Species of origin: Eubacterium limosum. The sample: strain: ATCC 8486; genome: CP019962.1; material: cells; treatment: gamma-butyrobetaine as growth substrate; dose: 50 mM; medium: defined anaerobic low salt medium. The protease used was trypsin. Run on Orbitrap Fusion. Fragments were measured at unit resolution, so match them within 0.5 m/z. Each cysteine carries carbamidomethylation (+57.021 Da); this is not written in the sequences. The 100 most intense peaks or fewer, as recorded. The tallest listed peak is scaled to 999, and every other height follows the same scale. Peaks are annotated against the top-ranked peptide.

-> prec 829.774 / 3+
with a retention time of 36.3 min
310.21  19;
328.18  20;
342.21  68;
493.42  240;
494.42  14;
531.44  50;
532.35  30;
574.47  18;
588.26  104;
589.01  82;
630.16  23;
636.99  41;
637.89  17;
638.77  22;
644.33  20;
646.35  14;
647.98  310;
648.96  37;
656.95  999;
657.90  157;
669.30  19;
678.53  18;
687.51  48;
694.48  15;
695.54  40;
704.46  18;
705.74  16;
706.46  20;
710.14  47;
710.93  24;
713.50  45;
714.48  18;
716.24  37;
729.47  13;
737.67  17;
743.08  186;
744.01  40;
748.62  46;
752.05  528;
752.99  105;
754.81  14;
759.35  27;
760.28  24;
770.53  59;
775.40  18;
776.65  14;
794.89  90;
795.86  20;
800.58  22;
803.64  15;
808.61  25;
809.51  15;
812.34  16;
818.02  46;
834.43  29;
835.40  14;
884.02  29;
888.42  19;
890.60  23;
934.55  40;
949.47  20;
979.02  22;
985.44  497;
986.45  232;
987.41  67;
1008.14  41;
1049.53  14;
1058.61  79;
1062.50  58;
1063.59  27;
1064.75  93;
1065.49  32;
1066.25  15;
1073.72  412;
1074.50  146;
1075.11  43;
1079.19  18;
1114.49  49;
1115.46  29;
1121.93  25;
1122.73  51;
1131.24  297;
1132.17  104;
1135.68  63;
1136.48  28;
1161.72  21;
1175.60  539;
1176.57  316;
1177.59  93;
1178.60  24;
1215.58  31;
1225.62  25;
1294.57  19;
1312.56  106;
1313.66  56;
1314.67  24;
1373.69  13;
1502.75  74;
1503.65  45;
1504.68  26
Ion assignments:
644.33 y6
759.35 y7
985.44 y9
493.42 y9 2+
1114.49 y10
1215.58 y11
1312.56 y12
656.95 y12 2+
713.50 y13 2+
1073.72 y19 2+
1131.24 y20 2+
342.21 b3
1062.50 b9
1175.60 b10
588.26 b10 2+
636.99 b11 2+
1373.69 b12
687.51 b12 2+
1502.75 b13
752.05 b13 2+
800.58 b14 2+
979.02 b17 2+
1135.68 b20 2+
647.98 y12-H2O 2+
1064.75 y19-H2O 2+
743.08 b13-H2O 2+
986.45 y9 isotope
1063.59 b9 isotope
1115.46 y10 isotope
1176.57 b10 isotope
1313.66 y12 isotope
1503.65 b13 isotope
Hits:
- LLDPPLHEFLPTEPEDIEALAK	99%
Matched intensity: 70%
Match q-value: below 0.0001
Residues whose order the peaks leave open: P4-F9, E18-L20, A21-K22